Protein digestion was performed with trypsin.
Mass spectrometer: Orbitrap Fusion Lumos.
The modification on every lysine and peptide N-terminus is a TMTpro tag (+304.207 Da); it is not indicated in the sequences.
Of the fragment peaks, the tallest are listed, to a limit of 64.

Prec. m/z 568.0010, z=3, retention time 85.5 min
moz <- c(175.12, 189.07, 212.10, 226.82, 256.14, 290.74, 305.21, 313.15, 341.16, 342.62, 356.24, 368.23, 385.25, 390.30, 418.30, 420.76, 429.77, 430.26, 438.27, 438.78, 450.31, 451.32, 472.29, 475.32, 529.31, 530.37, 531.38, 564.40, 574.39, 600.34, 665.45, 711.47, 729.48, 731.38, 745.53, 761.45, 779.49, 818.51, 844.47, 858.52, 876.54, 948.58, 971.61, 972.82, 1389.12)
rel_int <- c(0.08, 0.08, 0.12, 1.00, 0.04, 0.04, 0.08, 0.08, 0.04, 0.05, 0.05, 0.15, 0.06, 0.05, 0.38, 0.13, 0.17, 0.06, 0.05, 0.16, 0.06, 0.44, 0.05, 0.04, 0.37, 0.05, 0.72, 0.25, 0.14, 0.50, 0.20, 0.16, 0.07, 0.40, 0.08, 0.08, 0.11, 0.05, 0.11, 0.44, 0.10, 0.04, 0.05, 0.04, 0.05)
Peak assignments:
y1: 175.12
intact tag: 305.21
AGSP internal: 313.15
y3-NH3: 368.23
y3: 385.25
a1: 390.30
b1: 418.30
y4: 472.29
y5: 529.31
b2: 531.38
y6: 600.34
b4-H2O: 711.47
b4: 729.48
y7: 731.38
y8: 844.47
b5: 858.52
b6: 971.61
Likeliest peptide: LLPTEIMAGSPIR
Estimated confidence: 0.99
Modifications: only the fixed ones | Formula: C70[13C]7H133N17[15N]2O21S | Precursor error: -0.5 ppm | Share of listed intensity explained: 50% | Bond coverage: 10 of 12 | Neutral mass: 1700.981 Da | Order not fixed by the main ion series: P3-T4, P11-I12